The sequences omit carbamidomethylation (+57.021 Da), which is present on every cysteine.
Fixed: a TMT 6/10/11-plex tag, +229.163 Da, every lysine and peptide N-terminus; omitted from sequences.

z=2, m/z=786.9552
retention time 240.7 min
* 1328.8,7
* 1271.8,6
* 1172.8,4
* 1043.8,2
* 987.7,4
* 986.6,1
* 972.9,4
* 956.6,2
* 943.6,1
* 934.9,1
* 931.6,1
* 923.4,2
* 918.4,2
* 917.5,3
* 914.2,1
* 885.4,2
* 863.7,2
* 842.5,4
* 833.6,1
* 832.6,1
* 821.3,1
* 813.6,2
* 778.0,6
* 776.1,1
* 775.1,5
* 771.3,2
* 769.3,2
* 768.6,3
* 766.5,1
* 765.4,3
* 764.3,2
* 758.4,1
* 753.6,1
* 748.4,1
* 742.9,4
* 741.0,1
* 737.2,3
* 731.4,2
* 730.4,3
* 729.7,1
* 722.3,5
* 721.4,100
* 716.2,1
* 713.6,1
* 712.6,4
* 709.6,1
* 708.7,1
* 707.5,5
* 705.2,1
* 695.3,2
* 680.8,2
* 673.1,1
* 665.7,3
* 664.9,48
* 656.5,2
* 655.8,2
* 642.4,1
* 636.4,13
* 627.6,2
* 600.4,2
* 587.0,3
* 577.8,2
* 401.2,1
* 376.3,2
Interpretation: ILADSINSEVGIL, probability 0.90
Modified residues: only the fixed ones | Molecular formula: C67[13C]4H122N15[15N]O23 | Error: -0.9 ppm | Intensity explained: 15% | Bonds covered: 6 of 12 | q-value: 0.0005 | Source protein: Phenylalanine-4-hydroxylase (Pah, P04176) | Location: 432-444 | Neutral mass: 1571.896 Da
Assignments:
* 1328.8,7 b11
* 1271.8,6 b10
* 1172.8,4 b9
* 1043.8,2 b8
* 987.7,4 none
* 986.6,1 none
* 972.9,4 none
* 956.6,2 b7
* 943.6,1 none
* 934.9,1 none
* 931.6,1 none
* 923.4,2 none
* 918.4,2 none
* 917.5,3 none
* 914.2,1 none
* 885.4,2 none
* 863.7,2 none
* 842.5,4 b6
* 833.6,1 none
* 832.6,1 none
* 821.3,1 none
* 813.6,2 none
* 778.0,6 parent-H2O²⁺
* 776.1,1 none
* 775.1,5 none
* 771.3,2 none
* 769.3,2 none
* 768.6,3 none
* 766.5,1 none
* 765.4,3 none
* 764.3,2 none
* 758.4,1 none
* 753.6,1 none
* 748.4,1 none
* 742.9,4 none
* 741.0,1 none
* 737.2,3 none
* 731.4,2 none
* 730.4,3 none
* 729.7,1 none
* 722.3,5 none
* 721.4,100 none
* 716.2,1 none
* 713.6,1 none
* 712.6,4 none
* 709.6,1 none
* 708.7,1 none
* 707.5,5 none
* 705.2,1 none
* 695.3,2 none
* 680.8,2 none
* 673.1,1 none
* 665.7,3 none
* 664.9,48 none
* 656.5,2 none
* 655.8,2 none
* 642.4,1 none
* 636.4,13 b10²⁺
* 627.6,2 none
* 600.4,2 none
* 587.0,3 none
* 577.8,2 none
* 401.2,1 none
* 376.3,2 none

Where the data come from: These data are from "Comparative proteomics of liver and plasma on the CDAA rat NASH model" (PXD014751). Sample species: Rattus norvegicus. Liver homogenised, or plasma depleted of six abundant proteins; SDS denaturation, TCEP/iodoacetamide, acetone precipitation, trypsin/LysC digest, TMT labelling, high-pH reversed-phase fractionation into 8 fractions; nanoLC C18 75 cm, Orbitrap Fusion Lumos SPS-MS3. Recorded for this sample: strain: Han Wistar (RjHan:WI); time: 12 weeks on diet; diet: CDAA and CSAA animals mixed in one TMT plex. The proteins underwent trypsin digestion. Acquired on Orbitrap Fusion Lumos with CID. MS2 resolution: low (0.5 m/z tolerance).